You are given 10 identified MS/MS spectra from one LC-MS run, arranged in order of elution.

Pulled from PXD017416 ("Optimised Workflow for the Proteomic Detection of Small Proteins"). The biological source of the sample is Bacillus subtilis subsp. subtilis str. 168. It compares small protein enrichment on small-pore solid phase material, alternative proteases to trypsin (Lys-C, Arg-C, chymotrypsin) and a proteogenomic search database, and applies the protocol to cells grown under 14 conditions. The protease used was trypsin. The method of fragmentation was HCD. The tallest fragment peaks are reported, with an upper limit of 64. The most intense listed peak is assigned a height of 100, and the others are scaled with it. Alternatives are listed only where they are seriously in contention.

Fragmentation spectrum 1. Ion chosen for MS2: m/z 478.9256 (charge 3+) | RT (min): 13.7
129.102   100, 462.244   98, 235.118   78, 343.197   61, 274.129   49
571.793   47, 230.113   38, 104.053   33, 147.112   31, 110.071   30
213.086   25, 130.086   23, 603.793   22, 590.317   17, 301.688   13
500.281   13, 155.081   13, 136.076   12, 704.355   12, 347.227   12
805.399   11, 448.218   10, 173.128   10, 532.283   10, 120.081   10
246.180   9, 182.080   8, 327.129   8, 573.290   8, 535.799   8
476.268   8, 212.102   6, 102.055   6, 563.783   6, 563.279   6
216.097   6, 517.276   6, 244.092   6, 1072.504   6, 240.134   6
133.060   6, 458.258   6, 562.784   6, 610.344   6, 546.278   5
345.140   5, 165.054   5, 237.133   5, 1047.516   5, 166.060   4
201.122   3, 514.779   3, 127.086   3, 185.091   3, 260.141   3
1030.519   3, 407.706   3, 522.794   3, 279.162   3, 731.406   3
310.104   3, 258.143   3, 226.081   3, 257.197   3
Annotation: [(147.11, "y1"), (246.18, "y2"), (347.23, "y3"), (476.27, "y4"), (590.32, "y5"), (704.36, "y6"), (805.40, "y7"), (1047.52, "y9"), (260.14, "b2"), (517.28, "b4"), (731.41, "b6"), (129.10, "y1-18"), (130.09, "y1-17"), (458.26, "y4-18"), (573.29, "y5-17"), (102.06, "immonium E"), (104.05, "immonium M")]
Proposed peptide: MKKEITNNETVK
Assignment confidence: 99%
Also possible: none found
Precursor error: +0.1 ppm; Backbone bonds with an ion: 10 of 11; Observed mass: 1433.755 Da

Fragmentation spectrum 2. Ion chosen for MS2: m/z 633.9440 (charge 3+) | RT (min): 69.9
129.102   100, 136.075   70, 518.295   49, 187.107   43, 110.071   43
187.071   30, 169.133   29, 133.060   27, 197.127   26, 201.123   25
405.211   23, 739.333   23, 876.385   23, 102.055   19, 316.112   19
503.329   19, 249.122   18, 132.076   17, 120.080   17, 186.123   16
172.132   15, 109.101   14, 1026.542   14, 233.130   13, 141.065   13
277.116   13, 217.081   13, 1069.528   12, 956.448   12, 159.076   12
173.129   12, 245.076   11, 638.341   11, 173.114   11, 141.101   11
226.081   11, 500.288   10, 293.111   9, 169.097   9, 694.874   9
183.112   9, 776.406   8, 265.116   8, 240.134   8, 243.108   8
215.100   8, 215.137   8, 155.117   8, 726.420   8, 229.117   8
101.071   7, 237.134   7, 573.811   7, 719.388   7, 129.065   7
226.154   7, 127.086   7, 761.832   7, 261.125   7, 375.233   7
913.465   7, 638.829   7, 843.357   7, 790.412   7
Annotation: [(739.33, "y6"), (876.39, "y7"), (761.83, "y12^2"), (843.36, "y13^2"), (215.10, "b2"), (187.11, "a2"), (102.06, "immonium E"), (110.07, "immonium H"), (136.08, "immonium Y")]
Proposed peptide: DVYEEMEKHGYTENR
Assignment confidence: 90%
Also possible: none found
Precursor error: -0.2 ppm; Backbone bonds with an ion: 4 of 14; Observed mass: 1898.810 Da

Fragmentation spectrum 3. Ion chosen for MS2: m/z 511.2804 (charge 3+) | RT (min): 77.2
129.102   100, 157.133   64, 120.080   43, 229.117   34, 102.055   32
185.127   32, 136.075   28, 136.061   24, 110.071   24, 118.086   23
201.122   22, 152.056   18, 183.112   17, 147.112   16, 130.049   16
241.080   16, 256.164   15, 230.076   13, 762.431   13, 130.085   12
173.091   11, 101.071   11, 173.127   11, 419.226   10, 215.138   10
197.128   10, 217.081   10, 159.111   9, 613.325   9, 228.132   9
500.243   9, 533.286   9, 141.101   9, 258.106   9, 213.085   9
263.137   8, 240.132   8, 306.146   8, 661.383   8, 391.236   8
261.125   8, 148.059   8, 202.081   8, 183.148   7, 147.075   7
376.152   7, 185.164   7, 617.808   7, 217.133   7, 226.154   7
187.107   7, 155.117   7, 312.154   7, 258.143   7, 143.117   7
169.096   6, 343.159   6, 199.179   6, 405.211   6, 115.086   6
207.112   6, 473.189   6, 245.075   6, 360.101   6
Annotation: [(147.11, "y1"), (533.29, "y5"), (661.38, "y6"), (762.43, "y7"), (617.81, "y11^2"), (185.13, "b2"), (129.10, "y1-18"), (130.09, "y1-17"), (258.14, "y2-18"), (157.13, "a2"), (102.06, "immonium E")]
Proposed peptide: AILDEDITKASVEK
Assignment confidence: 90%
Also possible: none found
Precursor error: +3.4 ppm; Backbone bonds with an ion: 6 of 13; Observed mass: 1530.819 Da

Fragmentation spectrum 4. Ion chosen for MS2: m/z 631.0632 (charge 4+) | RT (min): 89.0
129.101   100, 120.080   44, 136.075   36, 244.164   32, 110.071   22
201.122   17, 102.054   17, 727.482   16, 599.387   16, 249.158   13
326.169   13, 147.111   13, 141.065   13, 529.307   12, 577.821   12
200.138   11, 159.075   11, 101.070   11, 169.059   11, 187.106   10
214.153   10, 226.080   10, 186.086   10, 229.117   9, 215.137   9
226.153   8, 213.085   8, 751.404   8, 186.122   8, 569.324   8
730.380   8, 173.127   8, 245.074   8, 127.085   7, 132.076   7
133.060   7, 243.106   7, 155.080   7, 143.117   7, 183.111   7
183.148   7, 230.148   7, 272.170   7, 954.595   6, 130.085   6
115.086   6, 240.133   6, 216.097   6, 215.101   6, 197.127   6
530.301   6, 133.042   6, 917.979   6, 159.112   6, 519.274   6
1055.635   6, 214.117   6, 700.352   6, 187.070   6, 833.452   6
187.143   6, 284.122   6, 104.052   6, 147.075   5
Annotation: [(272.17, "y2"), (599.39, "y5"), (727.48, "y6"), (954.60, "y8"), (1055.64, "y9"), (186.09, "b2"), (169.06, "b2-17"), (700.35, "b6-17"), (101.07, "immonium Q"), (102.05, "immonium E"), (120.08, "immonium F"), (133.04, "immonium C(cam)")]
Proposed peptide: ANEFRVC[Carbamidomethyl]DDC[Carbamidomethyl]QATNIKTLLPR
Assignment confidence: 90%
Also possible: none found
Precursor error: +0.9 ppm; Backbone bonds with an ion: 6 of 20; Observed mass: 2520.224 Da

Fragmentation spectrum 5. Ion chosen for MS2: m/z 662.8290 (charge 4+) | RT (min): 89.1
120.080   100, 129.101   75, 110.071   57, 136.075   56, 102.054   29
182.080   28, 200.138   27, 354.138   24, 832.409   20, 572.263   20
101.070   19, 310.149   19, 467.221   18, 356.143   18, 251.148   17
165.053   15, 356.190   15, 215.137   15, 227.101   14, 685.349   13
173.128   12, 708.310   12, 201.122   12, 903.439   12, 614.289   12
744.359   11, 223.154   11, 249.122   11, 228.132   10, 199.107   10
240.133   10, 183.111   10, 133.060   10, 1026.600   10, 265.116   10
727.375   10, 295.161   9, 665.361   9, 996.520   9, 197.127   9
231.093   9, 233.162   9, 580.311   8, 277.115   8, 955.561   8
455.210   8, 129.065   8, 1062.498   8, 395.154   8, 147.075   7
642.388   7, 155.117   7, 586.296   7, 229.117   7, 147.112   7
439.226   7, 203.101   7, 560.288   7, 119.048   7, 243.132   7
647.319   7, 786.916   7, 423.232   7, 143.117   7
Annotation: [(356.19, "y3"), (572.26, "y5"), (685.35, "y6"), (1062.50, "y9"), (310.15, "b3"), (423.23, "b4"), (560.29, "b5"), (647.32, "b6"), (832.41, "b8"), (903.44, "b9"), (744.36, "b14^2"), (201.12, "y2-18"), (467.22, "y4-18"), (354.14, "internal SEH"), (356.14, "internal PEE"), (455.21, "internal PEEV"), (102.05, "immonium E"), (110.07, "immonium H"), (120.08, "immonium F")]
Proposed peptide: TAHLHSANAKTPEEVTEFLSEHIS
Assignment confidence: 90%
Also possible: none found
Precursor error: -0.3 ppm; Backbone bonds with an ion: 11 of 23; Observed mass: 2647.287 Da

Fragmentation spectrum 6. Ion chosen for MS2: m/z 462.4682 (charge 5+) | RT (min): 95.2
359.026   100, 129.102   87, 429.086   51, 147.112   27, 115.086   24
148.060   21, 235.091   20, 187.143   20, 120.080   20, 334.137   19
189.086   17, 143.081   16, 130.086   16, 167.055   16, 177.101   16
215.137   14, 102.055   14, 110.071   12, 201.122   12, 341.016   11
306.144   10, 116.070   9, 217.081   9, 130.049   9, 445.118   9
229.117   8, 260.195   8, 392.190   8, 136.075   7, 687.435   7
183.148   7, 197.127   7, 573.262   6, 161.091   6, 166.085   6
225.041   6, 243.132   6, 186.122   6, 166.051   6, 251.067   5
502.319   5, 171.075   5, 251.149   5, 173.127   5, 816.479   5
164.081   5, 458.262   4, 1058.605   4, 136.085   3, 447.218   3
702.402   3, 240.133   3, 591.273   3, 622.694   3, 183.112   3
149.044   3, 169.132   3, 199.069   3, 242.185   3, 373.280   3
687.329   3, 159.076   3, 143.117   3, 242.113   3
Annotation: [(147.11, "y1"), (260.20, "y2"), (373.28, "y3"), (187.14, "y3^2"), (502.32, "y4"), (687.44, "y6"), (816.48, "y7"), (1058.61, "y9"), (143.08, "b2"), (129.10, "y1-18"), (130.09, "y1-17"), (242.19, "y2-18"), (115.09, "a2"), (102.06, "immonium E"), (110.07, "immonium H")]
Proposed peptide: AASTLTIKDLHVEIEGKEILK
Assignment confidence: 90%
Also possible: none found
Precursor error: -0.1 ppm; Backbone bonds with an ion: 8 of 20; Observed mass: 2307.305 Da

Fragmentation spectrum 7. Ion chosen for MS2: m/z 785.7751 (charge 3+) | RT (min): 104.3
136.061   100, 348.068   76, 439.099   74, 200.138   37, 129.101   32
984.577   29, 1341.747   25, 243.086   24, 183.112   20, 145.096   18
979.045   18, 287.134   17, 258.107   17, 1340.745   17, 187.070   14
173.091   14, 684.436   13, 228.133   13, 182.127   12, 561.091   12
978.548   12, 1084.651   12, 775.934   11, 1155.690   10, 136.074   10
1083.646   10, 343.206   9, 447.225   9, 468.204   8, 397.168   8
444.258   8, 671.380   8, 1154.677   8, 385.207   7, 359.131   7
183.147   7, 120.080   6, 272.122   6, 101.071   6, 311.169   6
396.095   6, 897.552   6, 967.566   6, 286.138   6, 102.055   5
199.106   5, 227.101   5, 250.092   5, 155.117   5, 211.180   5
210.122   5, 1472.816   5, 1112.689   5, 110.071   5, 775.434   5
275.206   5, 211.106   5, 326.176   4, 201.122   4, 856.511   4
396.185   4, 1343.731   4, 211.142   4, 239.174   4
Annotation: [(275.21, "y2"), (684.44, "y7"), (984.58, "y10"), (1472.82, "y14"), (978.55, "y19^2"), (173.09, "b2"), (287.13, "b3"), (129.10, "y1-18"), (145.10, "a2"), (101.07, "immonium Q"), (979.05, "y19^2 iso1")]
Proposed peptide: TANIGDVIVC[Carbamidomethyl]TVKQATPGGVVKK
Assignment confidence: 90%
Also possible: none found
Precursor error: +1.8 ppm; Backbone bonds with an ion: 7 of 22; Observed mass: 2354.303 Da

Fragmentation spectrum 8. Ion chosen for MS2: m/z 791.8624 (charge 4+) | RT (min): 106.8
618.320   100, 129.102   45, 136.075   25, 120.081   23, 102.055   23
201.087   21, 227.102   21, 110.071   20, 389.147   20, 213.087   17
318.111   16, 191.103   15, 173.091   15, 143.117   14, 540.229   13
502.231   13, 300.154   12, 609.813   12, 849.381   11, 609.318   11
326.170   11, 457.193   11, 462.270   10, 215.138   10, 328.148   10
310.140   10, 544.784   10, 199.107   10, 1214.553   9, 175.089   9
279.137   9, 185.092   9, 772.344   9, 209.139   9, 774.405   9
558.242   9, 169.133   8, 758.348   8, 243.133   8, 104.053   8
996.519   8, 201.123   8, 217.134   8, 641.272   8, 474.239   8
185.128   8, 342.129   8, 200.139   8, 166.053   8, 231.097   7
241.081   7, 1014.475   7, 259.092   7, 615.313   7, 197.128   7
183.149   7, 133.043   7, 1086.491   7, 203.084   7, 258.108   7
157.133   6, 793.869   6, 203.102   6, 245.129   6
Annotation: [(191.10, "y2"), (849.38, "y8"), (203.08, "b2"), (318.11, "b3"), (389.15, "b4"), (502.23, "b5"), (615.31, "b6"), (758.35, "b14^2"), (793.87, "b15^2"), (173.09, "y2-18"), (175.09, "a2"), (474.24, "a5"), (102.06, "immonium E"), (104.05, "immonium M")]
Proposed peptide: MADAILEAKQGEEEAEVAEETAPETETTTA
Assignment confidence: 90%
Also possible: none found
Precursor error: -1.1 ppm; Backbone bonds with an ion: 9 of 29; Observed mass: 3163.420 Da

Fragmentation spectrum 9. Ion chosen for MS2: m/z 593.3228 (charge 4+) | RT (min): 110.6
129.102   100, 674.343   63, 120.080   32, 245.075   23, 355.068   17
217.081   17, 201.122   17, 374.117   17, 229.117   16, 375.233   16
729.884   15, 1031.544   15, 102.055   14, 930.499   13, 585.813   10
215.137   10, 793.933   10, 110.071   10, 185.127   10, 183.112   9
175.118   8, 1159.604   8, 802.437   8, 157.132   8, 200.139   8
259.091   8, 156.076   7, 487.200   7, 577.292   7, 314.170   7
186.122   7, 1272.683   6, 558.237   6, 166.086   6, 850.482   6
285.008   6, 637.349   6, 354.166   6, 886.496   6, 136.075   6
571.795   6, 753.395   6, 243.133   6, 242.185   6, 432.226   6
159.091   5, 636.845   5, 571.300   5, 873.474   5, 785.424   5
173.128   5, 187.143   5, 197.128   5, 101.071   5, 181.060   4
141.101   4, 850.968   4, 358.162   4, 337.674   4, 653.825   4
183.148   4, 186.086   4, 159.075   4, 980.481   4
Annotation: [(175.12, "y1"), (375.23, "y3"), (577.29, "y5"), (674.34, "y6"), (337.67, "y6^2"), (802.44, "y7"), (873.47, "y8"), (930.50, "y9"), (1031.54, "y10"), (1159.60, "y11"), (1272.68, "y12"), (636.85, "y12^2"), (729.88, "y13^2"), (793.93, "y14^2"), (850.48, "y15^2"), (229.12, "b2"), (358.16, "b3"), (487.20, "b4"), (571.30, "y11-18^2"), (571.80, "y11-17^2"), (201.12, "a2"), (314.17, "internal ELA"), (374.12, "internal DEE"), (101.07, "immonium Q"), (102.06, "immonium E"), (159.09, "immonium W"), (637.35, "y12^2 iso1")]
Proposed peptide: IDEELALKWLQTGAKPSDTVR
Assignment confidence: 99%
Also possible: none found
Precursor error: +1.3 ppm; Backbone bonds with an ion: 16 of 20; Observed mass: 2369.262 Da

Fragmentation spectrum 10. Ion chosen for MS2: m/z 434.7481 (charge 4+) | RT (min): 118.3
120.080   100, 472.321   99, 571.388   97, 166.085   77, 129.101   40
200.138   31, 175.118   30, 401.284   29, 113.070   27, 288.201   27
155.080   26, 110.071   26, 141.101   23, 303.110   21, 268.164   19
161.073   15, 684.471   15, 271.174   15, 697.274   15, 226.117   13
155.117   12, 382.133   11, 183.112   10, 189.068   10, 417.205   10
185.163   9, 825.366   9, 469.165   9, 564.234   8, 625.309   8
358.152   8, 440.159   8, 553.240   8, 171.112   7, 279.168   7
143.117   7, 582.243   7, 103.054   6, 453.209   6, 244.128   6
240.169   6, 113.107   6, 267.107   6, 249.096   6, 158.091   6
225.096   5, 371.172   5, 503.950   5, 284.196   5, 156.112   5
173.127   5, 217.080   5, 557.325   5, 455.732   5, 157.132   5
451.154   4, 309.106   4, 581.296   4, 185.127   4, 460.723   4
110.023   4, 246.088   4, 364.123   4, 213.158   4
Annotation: [(175.12, "y1"), (288.20, "y2"), (401.28, "y3"), (472.32, "y4"), (571.39, "y5"), (684.47, "y6"), (158.09, "y1-17"), (271.17, "y2-17"), (200.14, "a2"), (284.20, "internal IVA"), (364.12, "internal DEH-18"), (382.13, "internal DEH"), (453.21, "internal HSLD"), (469.17, "internal DEHS"), (110.07, "immonium H")]
Proposed peptide: NIDEHSLDKIVAILR
Assignment confidence: 90%
Also possible: none found
Precursor error: +0.3 ppm; Backbone bonds with an ion: 6 of 14; Observed mass: 1734.963 Da